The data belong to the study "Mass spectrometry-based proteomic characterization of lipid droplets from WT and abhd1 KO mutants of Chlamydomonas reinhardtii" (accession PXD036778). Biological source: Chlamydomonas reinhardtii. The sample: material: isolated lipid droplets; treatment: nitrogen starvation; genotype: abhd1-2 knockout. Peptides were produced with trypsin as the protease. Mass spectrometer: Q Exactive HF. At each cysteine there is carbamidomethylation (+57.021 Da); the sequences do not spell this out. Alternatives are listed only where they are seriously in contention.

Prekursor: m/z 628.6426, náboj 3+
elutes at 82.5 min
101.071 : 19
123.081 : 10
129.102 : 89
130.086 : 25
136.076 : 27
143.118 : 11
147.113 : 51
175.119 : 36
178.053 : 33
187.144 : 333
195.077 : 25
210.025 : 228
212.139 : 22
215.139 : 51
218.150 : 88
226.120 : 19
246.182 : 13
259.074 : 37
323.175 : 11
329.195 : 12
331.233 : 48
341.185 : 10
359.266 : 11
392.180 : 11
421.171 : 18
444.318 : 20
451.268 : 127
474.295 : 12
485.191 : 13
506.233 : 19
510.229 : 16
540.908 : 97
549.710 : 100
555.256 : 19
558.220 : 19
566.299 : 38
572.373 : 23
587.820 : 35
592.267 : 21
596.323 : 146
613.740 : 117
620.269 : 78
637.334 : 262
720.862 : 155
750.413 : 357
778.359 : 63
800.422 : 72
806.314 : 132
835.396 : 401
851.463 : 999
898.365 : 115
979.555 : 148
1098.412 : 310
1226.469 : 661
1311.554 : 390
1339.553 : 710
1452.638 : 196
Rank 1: TLNDM[Dioxidation]RQEYEQLIAK [probable]
Theoretical neutral mass: 1882.9095 Da
Error: -1.9 ppm
Bond coverage: 7 of 14
Protein match: Keratin, type I cytoskeletal 9 (KRT9, P35527)
Observed mass: 1882.906 Da
Residues whose order the peaks leave open: T1-L2, N3-D4, M5-E10
Peak assignments: 147.113 = y1; 218.150 = y2; 331.233 = y3; 444.318 = y4; 572.373 = y5; 720.862 = y11^2; 835.396 = y13^2; 215.139 = b2; 129.102 = y1-H2O; 130.086 = y1-NH3; 187.144 = a2; 101.071 = Imm-Q; 136.076 = Imm-Y